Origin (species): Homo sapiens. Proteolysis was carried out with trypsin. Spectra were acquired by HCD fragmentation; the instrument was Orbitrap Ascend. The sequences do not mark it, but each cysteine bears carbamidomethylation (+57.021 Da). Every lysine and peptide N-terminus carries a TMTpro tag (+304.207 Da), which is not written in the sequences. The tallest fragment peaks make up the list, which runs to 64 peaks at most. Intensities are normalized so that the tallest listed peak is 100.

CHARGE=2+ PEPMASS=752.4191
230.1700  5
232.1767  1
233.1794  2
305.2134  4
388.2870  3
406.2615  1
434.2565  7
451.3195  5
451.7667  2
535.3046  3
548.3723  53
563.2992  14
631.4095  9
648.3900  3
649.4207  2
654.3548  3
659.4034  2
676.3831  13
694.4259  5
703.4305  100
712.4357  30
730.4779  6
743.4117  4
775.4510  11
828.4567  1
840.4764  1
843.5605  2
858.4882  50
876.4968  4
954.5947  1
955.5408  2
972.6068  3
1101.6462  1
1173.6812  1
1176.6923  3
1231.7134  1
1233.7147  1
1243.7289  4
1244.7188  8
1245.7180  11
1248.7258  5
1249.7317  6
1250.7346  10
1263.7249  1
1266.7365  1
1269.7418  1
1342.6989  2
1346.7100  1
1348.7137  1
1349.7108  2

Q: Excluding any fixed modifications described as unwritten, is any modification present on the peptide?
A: Yes. To report: phosphorylation on T5.

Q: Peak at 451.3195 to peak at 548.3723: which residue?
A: Difference 97.0528, in line with proline (P) (residue mass 97.0528).

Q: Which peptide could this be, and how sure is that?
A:
- EEIVT(ph)PK, secure

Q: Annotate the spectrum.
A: 305.2134 intact tag, 406.2615 a1, 434.2565 b1, 451.3195 y1, 535.3046 a2, 548.3723 y2, 563.2992 b2, 631.4095 y3-98, 648.3900 a3, 676.3831 b3, 703.4305 parent-98^2+, 730.4779 y4-98, 743.4117 parent-18^2+, 775.4510 b4, 828.4567 y4, 843.5605 y5-98, 858.4882 b5-98, 955.5408 b6-98, 972.6068 y6-98